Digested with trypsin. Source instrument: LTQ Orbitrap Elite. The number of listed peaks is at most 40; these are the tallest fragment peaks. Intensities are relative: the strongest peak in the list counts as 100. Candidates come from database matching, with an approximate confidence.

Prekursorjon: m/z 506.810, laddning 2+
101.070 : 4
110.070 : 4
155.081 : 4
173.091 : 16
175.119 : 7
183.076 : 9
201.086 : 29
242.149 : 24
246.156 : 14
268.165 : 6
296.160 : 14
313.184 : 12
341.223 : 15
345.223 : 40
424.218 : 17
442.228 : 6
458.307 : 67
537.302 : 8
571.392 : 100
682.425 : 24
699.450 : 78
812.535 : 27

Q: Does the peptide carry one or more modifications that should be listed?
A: No modifications to list.

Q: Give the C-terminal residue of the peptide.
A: The residue is arginine (R).

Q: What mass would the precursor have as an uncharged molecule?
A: Subtract 1.00728 from the m/z and multiply the result by 2: 1011.605 Da.

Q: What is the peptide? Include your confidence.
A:
  EALQLIVAR: 0.99

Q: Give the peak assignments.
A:
101.070	imm Q
173.091	a(2)+
175.119	y(1)+
183.076	b(2)-H2O+
201.086	b(2)+
242.149	internal LQ
246.156	y(2)+
296.160	b(3)-H2O+
313.184	internal ALQ
345.223	y(3)+
424.218	b(4)-H2O+
442.228	b(4)+
458.307	y(4)+
537.302	b(5)-H2O+
571.392	y(5)+
682.425	y(6)-NH3+
699.450	y(6)+
812.535	y(7)+

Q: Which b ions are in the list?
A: b2 and b4.